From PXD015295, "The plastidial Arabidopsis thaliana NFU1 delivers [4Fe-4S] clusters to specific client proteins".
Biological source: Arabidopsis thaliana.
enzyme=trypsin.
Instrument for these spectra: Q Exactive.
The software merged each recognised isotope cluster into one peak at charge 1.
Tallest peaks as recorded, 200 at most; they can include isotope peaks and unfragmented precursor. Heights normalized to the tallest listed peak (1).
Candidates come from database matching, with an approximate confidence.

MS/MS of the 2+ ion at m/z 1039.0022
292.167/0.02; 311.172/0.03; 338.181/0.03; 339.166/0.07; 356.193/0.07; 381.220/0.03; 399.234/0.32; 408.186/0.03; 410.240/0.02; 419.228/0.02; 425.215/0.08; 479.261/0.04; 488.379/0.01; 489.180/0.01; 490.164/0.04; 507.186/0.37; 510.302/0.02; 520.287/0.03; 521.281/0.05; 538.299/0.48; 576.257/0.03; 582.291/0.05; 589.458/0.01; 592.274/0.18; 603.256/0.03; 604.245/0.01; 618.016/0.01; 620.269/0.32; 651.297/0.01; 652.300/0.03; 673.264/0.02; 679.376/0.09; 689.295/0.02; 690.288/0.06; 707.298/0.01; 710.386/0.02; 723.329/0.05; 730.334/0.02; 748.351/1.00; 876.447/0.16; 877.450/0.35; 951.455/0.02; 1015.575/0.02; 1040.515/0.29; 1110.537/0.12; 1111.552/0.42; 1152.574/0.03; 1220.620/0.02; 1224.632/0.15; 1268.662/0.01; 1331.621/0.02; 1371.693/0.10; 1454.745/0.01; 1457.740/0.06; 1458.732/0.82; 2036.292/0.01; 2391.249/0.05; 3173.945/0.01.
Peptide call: QVQC[Trioxidation]ISFIAYKPPSFTEA (40%)
Assigned peaks: 338.181 [b(3)-H2O], 339.166 [b(3)-NH3], 356.193 [b(3)], 410.240 [int. KPPS], 419.228 [int. SFIA], 489.180 [b(4)-H2O], 490.164 [b(4)-NH3], 507.186 [b(4)], 592.274 [a(5)], 620.269 [b(5)], 651.297 [y(6)], 689.295 [b(6)-H2O], 707.298 [b(6)], 730.334 [y(7)-H2O], 748.351 [y(7)], 876.447 [y(8)], 1110.537 [y(10)], 1457.740 [y(13)]